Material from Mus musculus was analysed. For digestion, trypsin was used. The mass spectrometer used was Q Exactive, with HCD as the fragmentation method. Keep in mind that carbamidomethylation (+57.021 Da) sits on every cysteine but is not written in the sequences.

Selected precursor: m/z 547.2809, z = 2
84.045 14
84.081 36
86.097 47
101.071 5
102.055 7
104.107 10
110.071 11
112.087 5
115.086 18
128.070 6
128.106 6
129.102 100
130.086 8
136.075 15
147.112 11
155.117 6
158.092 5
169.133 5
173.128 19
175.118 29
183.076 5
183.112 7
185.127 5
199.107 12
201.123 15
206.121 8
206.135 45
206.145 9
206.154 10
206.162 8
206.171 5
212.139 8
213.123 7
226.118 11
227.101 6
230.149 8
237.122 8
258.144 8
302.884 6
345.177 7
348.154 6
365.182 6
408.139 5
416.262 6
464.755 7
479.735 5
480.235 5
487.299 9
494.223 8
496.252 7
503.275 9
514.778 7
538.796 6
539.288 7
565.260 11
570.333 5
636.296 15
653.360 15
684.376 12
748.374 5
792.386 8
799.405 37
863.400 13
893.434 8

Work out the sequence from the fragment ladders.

The precursor's neutral mass is 1092.547 Da, given m/z 547.2809 and charge 2+.

The y-ion series, read from the C-terminus, with a start of 19.018 (water plus a proton):
y1 147.112: +128.094 = K
y ion 365.182: +218.070 = perhaps A + M(+15.99), or M + S (order unknown)
y ion 494.223: +129.041 = E
y ion 565.260: +71.037 = A
y ion 636.296: +71.036 = A
y ion 792.386: +156.090 = perhaps R, or G + V (order unknown)
y ion 893.434: +101.048 = T
Gap between the last y ion and the whole peptide (MH+): 200.12 = perhaps L/I + S, or T + V (order unknown)

These singly charged ions give only part of the sequence: <gap 200.12>T<gap 156.090>AAE<gap 218.070>K.

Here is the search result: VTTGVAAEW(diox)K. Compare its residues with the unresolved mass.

Gap 200.12 -> VT (200.116)
Gap 156.090 -> GV (156.090)
Gap 218.070 -> W(diox) (218.069)
Total: 1092.545 Da calculated, 1092.547 Da from the precursor.

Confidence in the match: 90%
Fragment ions: y1+ (147.112) | y2+ (365.182) | y3+ (494.223) | y4+ (565.260) | y5+ (636.296) | y7+ (792.386) | y8+ (893.434) | b2+ (201.123) | y1-H2O+ (129.102) | y1-NH3+ (130.086) | y2-NH3+ (348.154) | b2-H2O+ (183.112) | a2+ (173.128) | Imm-E-H2O (84.045) | Imm-K-NH3 (84.081) | Imm-E (102.055)